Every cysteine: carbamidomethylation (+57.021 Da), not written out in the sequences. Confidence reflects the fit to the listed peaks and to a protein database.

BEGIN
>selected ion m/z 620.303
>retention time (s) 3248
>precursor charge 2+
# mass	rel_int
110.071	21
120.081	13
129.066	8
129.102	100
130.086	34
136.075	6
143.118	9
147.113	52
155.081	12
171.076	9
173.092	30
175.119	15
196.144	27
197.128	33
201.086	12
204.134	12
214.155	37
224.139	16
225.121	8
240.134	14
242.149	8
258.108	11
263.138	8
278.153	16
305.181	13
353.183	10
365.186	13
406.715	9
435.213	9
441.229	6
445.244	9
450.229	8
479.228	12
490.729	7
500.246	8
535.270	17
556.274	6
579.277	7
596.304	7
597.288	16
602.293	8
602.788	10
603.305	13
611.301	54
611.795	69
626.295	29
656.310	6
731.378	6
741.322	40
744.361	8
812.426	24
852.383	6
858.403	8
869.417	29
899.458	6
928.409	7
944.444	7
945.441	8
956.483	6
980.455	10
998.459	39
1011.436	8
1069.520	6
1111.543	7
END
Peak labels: 147.113 = y1; 278.153 = y2; 365.186 = y3; 479.228 = y4; 626.295 = y5; 741.322 = y6; 869.417 = y7; 435.213 = y7^2; 998.459 = y8; 1111.543 = y9; 556.274 = y9^2; 242.149 = b2; 129.102 = y1-18; 130.086 = y1-17; 852.383 = y7-17; 980.455 = y8-18; 490.729 = y8-18^2; 224.139 = b2-18; 225.121 = b2-17; 353.183 = b3-18; 596.304 = b5-18; 597.288 = b5-17; 744.361 = b6-17; 858.403 = b7-17; 944.444 = b8-18; 214.155 = a2; 611.301 = parent-18^2; 611.795 = parent-17^2; 120.081 = imm(F); 945.441 = b8-18+i
Call: QLEKDFNSMK
Certainty: near certain, 99%
Close rivals: -
PTMs: none
Elemental formula: C53H86N14O18S
Explained intensity: 62%
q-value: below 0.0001
Taxon: Mus musculus
Observed mass: 1238.591 Da
Residues the ladder does not order: none

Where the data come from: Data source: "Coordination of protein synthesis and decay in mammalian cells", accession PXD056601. Species: Mus musculus. The digestion used trypsin. Measured on Orbitrap Exploris 480 (HCD).